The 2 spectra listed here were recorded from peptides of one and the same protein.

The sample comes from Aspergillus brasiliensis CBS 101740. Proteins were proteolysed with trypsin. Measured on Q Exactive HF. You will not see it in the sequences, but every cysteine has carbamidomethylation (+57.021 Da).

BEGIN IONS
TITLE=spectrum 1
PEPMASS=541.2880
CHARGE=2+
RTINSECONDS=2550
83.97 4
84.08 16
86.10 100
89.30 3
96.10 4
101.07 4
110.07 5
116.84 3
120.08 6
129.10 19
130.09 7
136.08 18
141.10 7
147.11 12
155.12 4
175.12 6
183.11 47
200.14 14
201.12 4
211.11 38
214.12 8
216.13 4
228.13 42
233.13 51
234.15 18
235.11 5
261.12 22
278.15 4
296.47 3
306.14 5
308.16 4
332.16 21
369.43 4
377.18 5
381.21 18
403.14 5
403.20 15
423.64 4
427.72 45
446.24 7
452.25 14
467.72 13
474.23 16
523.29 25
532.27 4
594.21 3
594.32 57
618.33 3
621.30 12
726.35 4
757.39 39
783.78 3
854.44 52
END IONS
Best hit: LNPYAAAFSK
Posterior probability: 99%
Annotation: 84.08 -> Imm-K-NH3 | 86.10 -> Imm-L/I | 120.08 -> Imm-F | 129.10 -> y1-H2O | 130.09 -> y1-NH3 | 136.08 -> Imm-Y | 147.11 -> y1 | 200.14 -> a2 | 211.11 -> b2-NH3 | 214.12 -> AAA internal | 216.13 -> y2-H2O | 228.13 -> b2 | 233.13 -> PY-CO internal | 234.15 -> y2 | 235.11 -> YA internal | 261.12 -> PY internal | 306.14 -> YAA internal | 308.16 -> b3-NH3 | 332.16 -> PYA internal | 377.18 -> YAAA internal | 381.21 -> y3 | 403.20 -> PYAA internal | 427.72 -> y8²⁺ | 452.25 -> y4 | 474.23 -> PYAAA internal | 523.29 -> y5 | 594.32 -> y6 | 621.30 -> PYAAAF internal | 757.39 -> y7 | 854.44 -> y8

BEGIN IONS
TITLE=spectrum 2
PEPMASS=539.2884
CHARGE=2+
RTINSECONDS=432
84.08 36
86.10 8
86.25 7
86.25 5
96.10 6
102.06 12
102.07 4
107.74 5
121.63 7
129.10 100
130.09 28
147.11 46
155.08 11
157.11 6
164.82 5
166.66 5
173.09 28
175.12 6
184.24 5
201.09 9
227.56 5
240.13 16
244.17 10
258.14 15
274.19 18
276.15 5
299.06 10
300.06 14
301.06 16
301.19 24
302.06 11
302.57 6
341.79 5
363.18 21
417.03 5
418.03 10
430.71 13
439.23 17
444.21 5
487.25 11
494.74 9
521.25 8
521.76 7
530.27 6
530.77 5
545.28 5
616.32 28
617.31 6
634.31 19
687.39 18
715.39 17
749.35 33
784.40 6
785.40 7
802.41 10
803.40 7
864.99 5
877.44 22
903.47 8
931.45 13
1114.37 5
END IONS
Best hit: RQPYAVSEK
Posterior probability: 99%
Annotation: 84.08 -> Imm-K-NH3 | 102.06 -> Imm-E | 129.10 -> y1-H2O | 130.09 -> y1-NH3 | 147.11 -> y1 | 258.14 -> y2-H2O | 276.15 -> y2 | 363.18 -> y3 | 530.27 -> p-H2O²⁺ | 530.77 -> p-NH3²⁺ | 545.28 -> b4 | 616.32 -> b5 | 687.39 -> a6 | 715.39 -> b6 | 784.40 -> b7-H2O | 785.40 -> b7-NH3 | 802.41 -> b7 | 903.47 -> a8 | 931.45 -> b8
Probably co-isolated: AEKDFGEGPK, 2+, precursor 539.26. Ions: 201.09 -> b2 | 244.17 -> y2 | 301.19 -> y3 | 444.21 -> b4 | 487.25 -> y5 | 634.31 -> y6 | 749.35 -> y7 | 877.44 -> y8

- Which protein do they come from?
  Large ribosomal subunit protein uL4 (ASPBRDRAFT_45745, A0A1L9UCZ0).

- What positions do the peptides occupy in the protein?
  RQPYAVSEK (6-14), LNPYAAAFSK (294-303).

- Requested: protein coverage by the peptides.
  The sequence coverage is 19 of 330 residues, equal to 6%.